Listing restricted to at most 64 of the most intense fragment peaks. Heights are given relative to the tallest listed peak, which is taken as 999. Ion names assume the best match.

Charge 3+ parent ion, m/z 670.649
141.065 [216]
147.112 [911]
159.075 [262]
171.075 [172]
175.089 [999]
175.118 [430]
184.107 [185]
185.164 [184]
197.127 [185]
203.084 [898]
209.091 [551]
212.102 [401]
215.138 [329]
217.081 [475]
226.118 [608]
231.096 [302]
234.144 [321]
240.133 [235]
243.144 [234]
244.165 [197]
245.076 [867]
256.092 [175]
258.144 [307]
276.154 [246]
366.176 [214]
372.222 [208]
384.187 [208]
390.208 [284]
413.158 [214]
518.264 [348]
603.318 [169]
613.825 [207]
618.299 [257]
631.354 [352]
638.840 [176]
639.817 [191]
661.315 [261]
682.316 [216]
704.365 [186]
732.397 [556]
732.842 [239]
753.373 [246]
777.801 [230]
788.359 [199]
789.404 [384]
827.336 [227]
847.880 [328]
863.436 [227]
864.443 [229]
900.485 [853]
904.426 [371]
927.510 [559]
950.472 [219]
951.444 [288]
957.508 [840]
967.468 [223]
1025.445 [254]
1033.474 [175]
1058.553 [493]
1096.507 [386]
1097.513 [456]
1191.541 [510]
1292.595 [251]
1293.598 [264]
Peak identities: a2 175.089, y1 147.112, b2 203.084, y11 1191.541, y7 789.404, y8 904.426, y16++ 847.880, y12 13C 1293.598, y12 1292.595, y14++ 732.842, y13++ 682.316, y15-H2O++ 788.359, y9 1033.474
Top candidate: AMLTETATGTEDGQEEAKK [secure, 99%]
Mods: none | Chemical formula: C81H136N22O35S | Matched intensity: 26% | Bonds covered: 10 of 18 | Species: Sparus aurata | Measured neutral mass: 2008.925 Da | Residues whose order the peaks leave open: A1-M2, T4-E5, G9-T10, G13-K18

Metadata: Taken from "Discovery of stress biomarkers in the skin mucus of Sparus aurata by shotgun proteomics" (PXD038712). Material from Sparus aurata was analysed. Recorded for this sample: material: skin mucus; treatment: hypoxia. The digestion used trypsin. Instrument | Q Exactive.